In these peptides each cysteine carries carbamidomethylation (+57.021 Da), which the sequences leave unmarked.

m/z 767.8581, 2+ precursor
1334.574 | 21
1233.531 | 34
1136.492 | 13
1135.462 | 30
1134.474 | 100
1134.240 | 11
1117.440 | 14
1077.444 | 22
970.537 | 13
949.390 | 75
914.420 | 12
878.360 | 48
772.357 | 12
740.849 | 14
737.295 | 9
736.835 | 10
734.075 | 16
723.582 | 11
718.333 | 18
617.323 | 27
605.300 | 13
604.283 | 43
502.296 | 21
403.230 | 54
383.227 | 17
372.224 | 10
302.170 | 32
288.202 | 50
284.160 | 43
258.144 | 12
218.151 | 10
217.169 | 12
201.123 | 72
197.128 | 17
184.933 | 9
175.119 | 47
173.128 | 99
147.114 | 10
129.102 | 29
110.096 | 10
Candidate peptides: {"TVTVGQACNPTACR": "confident, 99%"}
PTMs: only the fixed ones
Molecular formula: C60H103N21O22S2
Precursor mass error: -0.7 ppm
Protein's organism: Rattus norvegicus
Measured neutral mass: 1533.702 Da
Residues the ladder does not order: T1-V2, P10-C13
Assignments:
1334.574 | 21 <y12>
1233.531 | 34 <y11>
1136.492 | 13 <none>
1135.462 | 30 <none>
1134.474 | 100 <y10>
1134.240 | 11 <none>
1117.440 | 14 <y10-NH3>
1077.444 | 22 <y9>
970.537 | 13 <none>
949.390 | 75 <y8>
914.420 | 12 <b9-NH3>
878.360 | 48 <y7>
772.357 | 12 <none>
740.849 | 14 <none>
737.295 | 9 <none>
736.835 | 10 <none>
734.075 | 16 <none>
723.582 | 11 <none>
718.333 | 18 <y6>
617.323 | 27 <none>
605.300 | 13 <none>
604.283 | 43 <y5>
502.296 | 21 <none>
403.230 | 54 <none>
383.227 | 17 <b4-H2O>
372.224 | 10 <none>
302.170 | 32 <b3>
288.202 | 50 <none>
284.160 | 43 <b3-H2O>
258.144 | 12 <int TVG>
218.151 | 10 <none>
217.169 | 12 <none>
201.123 | 72 <b2>
197.128 | 17 <none>
184.933 | 9 <none>
175.119 | 47 <y1>
173.128 | 99 <a2>
147.114 | 10 <none>
129.102 | 29 <none>
110.096 | 10 <none>

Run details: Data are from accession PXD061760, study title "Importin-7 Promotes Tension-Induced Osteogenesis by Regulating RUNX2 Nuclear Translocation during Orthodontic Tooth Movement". The sample derives from Rattus norvegicus. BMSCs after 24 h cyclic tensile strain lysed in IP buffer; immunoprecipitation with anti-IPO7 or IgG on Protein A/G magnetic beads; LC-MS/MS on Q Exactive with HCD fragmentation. The protease here was trypsin. The instrument used was Q Exactive. Fragments with a clear isotope pattern were recalculated as singly charged ions.